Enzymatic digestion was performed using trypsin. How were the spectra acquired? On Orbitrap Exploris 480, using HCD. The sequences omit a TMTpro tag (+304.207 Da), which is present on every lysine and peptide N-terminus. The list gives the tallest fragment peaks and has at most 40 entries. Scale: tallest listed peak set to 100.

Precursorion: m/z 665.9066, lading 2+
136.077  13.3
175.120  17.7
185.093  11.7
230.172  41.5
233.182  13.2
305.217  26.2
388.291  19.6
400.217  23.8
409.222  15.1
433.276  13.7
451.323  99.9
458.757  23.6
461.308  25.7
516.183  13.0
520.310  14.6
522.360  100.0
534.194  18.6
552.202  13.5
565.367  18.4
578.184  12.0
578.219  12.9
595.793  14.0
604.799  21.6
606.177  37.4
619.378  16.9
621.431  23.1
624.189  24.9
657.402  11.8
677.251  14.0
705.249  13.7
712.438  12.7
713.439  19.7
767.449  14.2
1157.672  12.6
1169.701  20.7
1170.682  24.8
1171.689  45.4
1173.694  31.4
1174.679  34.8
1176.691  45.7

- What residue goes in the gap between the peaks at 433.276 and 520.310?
  A difference of 87.034 is observed; it matches serine (S), residue mass 87.032.

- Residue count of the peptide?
  Number of residues: 7.

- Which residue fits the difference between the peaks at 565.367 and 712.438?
  For a gap of 147.071, the match is phenylalanine (F), with residue mass 147.068.

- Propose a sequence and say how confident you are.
    QSVFGGK: 95%

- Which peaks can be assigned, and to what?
  305.22 -> whole tag, 433.28 -> b1, 451.32 -> y1, 520.31 -> b2, 565.37 -> y3, 619.38 -> b3, 712.44 -> y4

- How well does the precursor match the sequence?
  Theoretical m/z = 665.9024, thus error = +6.4 ppm.